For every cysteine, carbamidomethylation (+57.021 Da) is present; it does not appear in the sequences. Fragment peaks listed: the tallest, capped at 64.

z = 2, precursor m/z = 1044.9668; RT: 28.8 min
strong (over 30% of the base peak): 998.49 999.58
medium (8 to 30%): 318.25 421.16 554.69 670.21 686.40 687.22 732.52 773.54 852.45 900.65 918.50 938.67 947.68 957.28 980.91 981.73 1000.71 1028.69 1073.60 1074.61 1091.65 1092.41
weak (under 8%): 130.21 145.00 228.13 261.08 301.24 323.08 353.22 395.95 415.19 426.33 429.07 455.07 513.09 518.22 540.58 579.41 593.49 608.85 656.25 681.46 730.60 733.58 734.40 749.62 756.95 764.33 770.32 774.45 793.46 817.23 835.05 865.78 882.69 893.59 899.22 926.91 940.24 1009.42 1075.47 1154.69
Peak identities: y1-NH3 130.21, y2 261.08, y3-NH3 301.24, y3 318.25, y5 518.22, y7 686.40, y8 773.54, y8 M+1 774.45, b10-NH3 817.23, b11-NH3 918.50, y22^2 980.91, y11 998.49, y11 M+1 999.58, b13-H2O 1073.60, b13 1091.65, y13 1154.69
Suggested sequence: AGEM(ox)GGGSGNTGVPGASPAAEGNK - 0.90
Mods: oxidation on M4
Calculated mass: 2087.9178 Da
Explained intensity: 43%
Bond coverage: 8 of 23
Observed mass: 2087.919 Da
Residues the ladder does not order: A1-G2, E3-T11, G12-V13, P14-A16, P18-A19, A20-E21, N23-K24

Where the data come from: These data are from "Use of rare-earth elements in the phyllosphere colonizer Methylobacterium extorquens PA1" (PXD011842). The origin of the sample is Methylorubrum extorquens PA1. Cells lysed in 8 M urea by sonication, reduced with TCEP, alkylated with iodoacetamide, trypsin-digested, C18-desalted; nanoLC on a 50 cm EASY-Spray C18 column, Orbitrap Fusion DDA top-speed with HCD and ion-trap MS2. Sample details: strain: PA1; material: bacterial cells; setting: in planta (Arabidopsis thaliana phyllosphere). The protein sample was treated with trypsin for digestion. Spectra were acquired by HCD fragmentation; the instrument was Orbitrap Fusion. Expect fragment mass errors of up to 0.5 m/z.